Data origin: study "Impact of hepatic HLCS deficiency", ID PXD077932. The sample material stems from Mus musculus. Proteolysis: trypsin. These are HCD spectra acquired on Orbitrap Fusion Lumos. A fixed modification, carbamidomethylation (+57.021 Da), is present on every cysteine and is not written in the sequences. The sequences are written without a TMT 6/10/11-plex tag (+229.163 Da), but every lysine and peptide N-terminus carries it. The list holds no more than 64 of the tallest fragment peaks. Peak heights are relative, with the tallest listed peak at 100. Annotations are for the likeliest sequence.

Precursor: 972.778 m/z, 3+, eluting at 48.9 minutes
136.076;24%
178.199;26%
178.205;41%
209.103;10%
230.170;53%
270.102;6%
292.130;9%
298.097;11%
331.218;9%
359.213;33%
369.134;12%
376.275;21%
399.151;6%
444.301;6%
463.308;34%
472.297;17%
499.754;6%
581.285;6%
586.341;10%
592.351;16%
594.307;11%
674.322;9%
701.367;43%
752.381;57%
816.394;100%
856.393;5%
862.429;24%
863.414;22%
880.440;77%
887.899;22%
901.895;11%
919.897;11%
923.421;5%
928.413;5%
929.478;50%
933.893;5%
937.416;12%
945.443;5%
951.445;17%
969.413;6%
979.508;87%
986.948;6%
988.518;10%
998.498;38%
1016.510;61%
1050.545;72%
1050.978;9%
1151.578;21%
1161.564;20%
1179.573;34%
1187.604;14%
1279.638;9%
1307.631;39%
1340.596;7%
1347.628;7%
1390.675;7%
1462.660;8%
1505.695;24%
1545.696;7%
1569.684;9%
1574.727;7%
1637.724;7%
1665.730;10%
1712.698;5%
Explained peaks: y1 +K at 376.275; y2 +S at 463.308; y3 +E at 592.351; y4 +C at 752.381; y5 +Q at 880.440; y6 +V at 979.508; y7 +A at 1050.545; y8 +H at 1187.604; y8²⁺ at 594.307; y9 +C at 1347.628; y9²⁺ at 674.322; y10 +D at 1462.660; y15²⁺ at 1050.978; b1 +E at 359.213; b2 +I at 472.297; b3 +N at 586.341; b4 +D at 701.367; b5 +D at 816.394; b6 +L at 929.478; b7 +S at 1016.510; b8 +Y at 1179.573; b9 +Q at 1307.631; b11 +M[+15.9949]D at 1569.684; b13²⁺ +CH at 933.893; b14²⁺ +A at 969.413; y5-H2O at 862.429; y5-NH3 at 863.414; y11-CH4SO at 1545.696; b7-H2O at 998.498; b8-H2O at 1161.564; b10-CH4SO at 1390.675; b11-CH4SO at 1505.695; b12-CH4SO at 1665.730; b12-NH3 at 1712.698; a1 at 331.218; a2 at 444.301; a7 at 988.518; a8 at 1151.578; a9 at 1279.638; precursor-CH4SO³⁺ at 951.445; HA internal at 209.103; CH-CO internal at 270.102; YQ internal at 292.130; CH internal at 298.097; CHA internal at 369.134; imm Y at 136.076; tag ion at 230.170
Best hit: EINDDLSYQM[+15.9949]DCHAVQCESK (prob. 99%)
Mods: oxidation on M10 | Calculated mass: 2915.3141 Da | Intensity explained: 86% | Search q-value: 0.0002 | Species: Mus musculus | Precursor neutral mass: 2915.312 Da